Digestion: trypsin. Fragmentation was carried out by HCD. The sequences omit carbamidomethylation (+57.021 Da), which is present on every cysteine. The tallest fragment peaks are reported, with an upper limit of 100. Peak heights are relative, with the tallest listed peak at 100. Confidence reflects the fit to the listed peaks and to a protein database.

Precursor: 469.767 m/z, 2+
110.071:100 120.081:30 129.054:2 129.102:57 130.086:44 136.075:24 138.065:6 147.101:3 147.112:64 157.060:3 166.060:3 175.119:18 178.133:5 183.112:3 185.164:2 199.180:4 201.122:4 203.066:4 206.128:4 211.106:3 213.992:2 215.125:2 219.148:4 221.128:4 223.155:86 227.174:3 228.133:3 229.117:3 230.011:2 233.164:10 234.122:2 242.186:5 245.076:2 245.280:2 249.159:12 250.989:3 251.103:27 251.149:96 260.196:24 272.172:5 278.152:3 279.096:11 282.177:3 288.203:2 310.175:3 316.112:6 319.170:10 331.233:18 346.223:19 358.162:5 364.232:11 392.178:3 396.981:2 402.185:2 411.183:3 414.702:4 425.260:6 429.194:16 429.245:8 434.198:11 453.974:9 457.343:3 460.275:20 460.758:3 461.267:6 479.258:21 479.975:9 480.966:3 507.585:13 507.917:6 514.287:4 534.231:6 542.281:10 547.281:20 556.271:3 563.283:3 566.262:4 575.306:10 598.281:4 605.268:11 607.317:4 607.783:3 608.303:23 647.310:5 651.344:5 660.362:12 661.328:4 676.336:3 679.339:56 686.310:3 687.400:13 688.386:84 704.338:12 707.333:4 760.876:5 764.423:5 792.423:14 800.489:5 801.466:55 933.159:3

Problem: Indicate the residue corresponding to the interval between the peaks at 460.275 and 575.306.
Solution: The two peaks differ by 115.031; this matches asparagine (N) with deamidation, residue mass 115.027.

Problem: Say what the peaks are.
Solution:
| m/z | ion |
|---|---|
| 110.071 | imm H |
| 129.102 | y1-18 |
| 130.086 | y1-17 |
| 147.112 | y1 |
| 199.180 | internal LL-28 |
| 201.122 | internal LN(deam)-28 |
| 223.155 | a2 |
| 227.174 | internal LL |
| 229.117 | internal LN(deam) |
| 242.186 | y2-18 |
| 245.076 | internal N(deam)E |
| 251.149 | b2 |
| 260.196 | y2 |
| 316.112 | internal N(deam)EA |
| 331.233 | y3 |
| 346.223 | b3-18 |
| 358.162 | internal LN(deam)E |
| 364.232 | b3 |
| 429.194 | internal LN(deam)EA |
| 460.275 | y4 |
| 460.758 | parent-18^2+ |
| 479.258 | b4 |
| 575.306 | y5 |
| 608.303 | b5 |
| 651.344 | a6 |
| 661.328 | b6-18 |
| 679.339 | b6 |
| 688.386 | y6 |
| 764.423 | a7 |
| 792.423 | b7 |
| 801.466 | y7 |

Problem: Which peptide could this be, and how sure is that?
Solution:
1. HLLN(deam)EALK [high, 99%]

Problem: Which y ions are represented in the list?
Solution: y1, y2, y3, y4, y5, y6 and y7.

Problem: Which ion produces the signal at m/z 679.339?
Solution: m/z 679.339 = b6; the first 6 residues (HLLNEA), charge 1+.